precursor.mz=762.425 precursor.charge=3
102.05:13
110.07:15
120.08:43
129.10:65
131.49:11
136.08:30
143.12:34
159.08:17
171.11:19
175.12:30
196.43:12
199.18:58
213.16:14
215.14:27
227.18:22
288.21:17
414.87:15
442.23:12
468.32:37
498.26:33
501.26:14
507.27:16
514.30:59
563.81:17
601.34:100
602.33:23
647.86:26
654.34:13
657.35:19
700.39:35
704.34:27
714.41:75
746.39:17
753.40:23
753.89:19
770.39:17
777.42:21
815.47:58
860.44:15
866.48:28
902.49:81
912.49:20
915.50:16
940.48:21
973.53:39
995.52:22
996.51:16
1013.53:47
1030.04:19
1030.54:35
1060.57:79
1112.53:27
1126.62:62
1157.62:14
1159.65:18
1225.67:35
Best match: IIDDERGITLVSASTLSPELR [90%]
Modified residues: none
Chemical formula: C98H169N27O35
Theoretical neutral mass: 2284.2274 Da
Intensity explained: 67%
Bond coverage: 13 of 20
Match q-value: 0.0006
Measured neutral mass: 2284.253 Da
Identified fragments:
102.05:13 "imm E"
110.07:15 "?"
120.08:43 "?"
129.10:65 "?"
131.49:11 "?"
136.08:30 "?"
143.12:34 "internal GI-CO"
159.08:17 "internal SA"
171.11:19 "internal GI"
175.12:30 "y1"
196.43:12 "?"
199.18:58 "a2"
213.16:14 "internal LV"
215.14:27 "internal IT"
227.18:22 "b2"
288.21:17 "y2"
414.87:15 "?"
442.23:12 "?"
468.32:37 "?"
498.26:33 "b9-H2O 2+"
501.26:14 "?"
507.27:16 "b9 2+"
514.30:59 "y4"
563.81:17 "b10 2+"
601.34:100 "y5"
602.33:23 "?"
647.86:26 "b12-H2O 2+"
654.34:13 "?"
657.35:19 "?"
700.39:35 "?"
704.34:27 "?"
714.41:75 "y6"
746.39:17 "?"
753.40:23 "?"
753.89:19 "?"
770.39:17 "?"
777.42:21 "b15-H2O 2+"
815.47:58 "y7"
860.44:15 "?"
866.48:28 "?"
902.49:81 "y8"
912.49:20 "b8"
915.50:16 "?"
940.48:21 "?"
973.53:39 "y9"
995.52:22 "b9-H2O"
996.51:16 "b9-NH3"
1013.53:47 "b9"
1030.04:19 "y19 2+"
1030.54:35 "y19 2+ M+1"
1060.57:79 "y10"
1112.53:27 "?"
1126.62:62 "b10"
1157.62:14 "?"
1159.65:18 "y11"
1225.67:35 "b11"

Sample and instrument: The sample under study is from Desulfofundulus sp. TPOSR. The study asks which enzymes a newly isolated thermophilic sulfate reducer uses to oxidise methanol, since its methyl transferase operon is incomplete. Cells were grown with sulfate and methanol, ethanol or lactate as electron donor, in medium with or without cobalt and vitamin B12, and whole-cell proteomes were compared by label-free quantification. Recorded for this sample: strain: TPOSR (DSM 110707); genome: GCF_011393055.1; material: cells; treatment: lactate (20 mM) as electron donor; time: mid-exponential phase. Proteins were proteolysed with trypsin. These are HCD spectra acquired on Orbitrap Exploris 480.